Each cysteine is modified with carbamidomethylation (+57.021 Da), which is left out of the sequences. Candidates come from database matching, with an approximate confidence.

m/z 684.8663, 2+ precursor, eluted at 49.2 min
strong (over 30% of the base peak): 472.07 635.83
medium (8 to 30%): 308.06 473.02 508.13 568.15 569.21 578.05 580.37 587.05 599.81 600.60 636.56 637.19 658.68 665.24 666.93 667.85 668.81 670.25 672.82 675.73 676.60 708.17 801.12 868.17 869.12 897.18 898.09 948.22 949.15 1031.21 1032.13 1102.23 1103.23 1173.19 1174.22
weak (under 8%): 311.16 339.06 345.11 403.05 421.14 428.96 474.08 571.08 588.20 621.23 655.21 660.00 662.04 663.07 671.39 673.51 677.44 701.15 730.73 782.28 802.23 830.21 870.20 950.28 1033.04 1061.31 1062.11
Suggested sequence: AVHLFTLDPAER
Certainty: near certain, 98%
Modified residues: none
Theoretical neutral mass: 1367.7197 Da
Matched intensity: 25%
Backbone bonds with an ion: 6 of 11
Precursor neutral mass: 1367.718 Da
Order taken from the database: A1-V2, T6-L7, P9-R12
Assignments: 308.06: b3 | 403.05: b4-H2O | 421.14: b4 | 472.07: y4 | 473.02: y4 13C | 568.15: b5 | 587.05: y5 | 599.81: y10++ | 675.73: parent-H2O++ | 782.28: b7 | 801.12: y7 | 802.23: y7 13C | 897.18: b8 | 948.22: y8 | 1061.31: y9

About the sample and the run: The peptides come from proteins digested with trypsin. Fragmentation: CID. Low-resolution MS/MS; allow 0.5 m/z on fragment masses.